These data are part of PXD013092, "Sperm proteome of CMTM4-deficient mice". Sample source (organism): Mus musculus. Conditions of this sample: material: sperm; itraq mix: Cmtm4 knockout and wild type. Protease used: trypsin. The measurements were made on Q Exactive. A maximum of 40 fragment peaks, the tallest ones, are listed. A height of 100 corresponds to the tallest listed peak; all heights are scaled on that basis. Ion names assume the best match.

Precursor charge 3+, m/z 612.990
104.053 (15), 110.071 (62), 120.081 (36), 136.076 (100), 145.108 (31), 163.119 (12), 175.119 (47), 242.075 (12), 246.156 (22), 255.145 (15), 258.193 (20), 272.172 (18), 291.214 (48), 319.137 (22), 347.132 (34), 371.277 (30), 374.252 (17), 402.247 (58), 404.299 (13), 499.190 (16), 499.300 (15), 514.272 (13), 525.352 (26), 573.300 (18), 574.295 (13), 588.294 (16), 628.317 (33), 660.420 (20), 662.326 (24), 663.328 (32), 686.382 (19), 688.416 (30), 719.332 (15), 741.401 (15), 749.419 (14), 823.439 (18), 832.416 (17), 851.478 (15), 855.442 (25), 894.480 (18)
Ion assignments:
mz,ion
175.119,y1
272.172,y2
514.272,y4
628.317,y5
741.401,y6
855.442,y7
258.193,b1
371.277,b2
525.352,b4
688.416,b5
851.478,b6
255.145,y2-17
660.420,a5
104.053,imm(M)
136.076,imm(Y)
145.108,cleaved tag
Peptide call: (itraq4)-LLPGYYMNLNQNPR (confidence 99%)
Modified residues: an iTRAQ 4-plex tag on the N-terminus; Theoretical neutral mass: 1835.9474 Da; Explained intensity: 44%; Bond coverage: 11 of 13; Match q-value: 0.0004; Neutral mass: 1835.948 Da; Stretches of unproven order: P3-G4, Q11-N12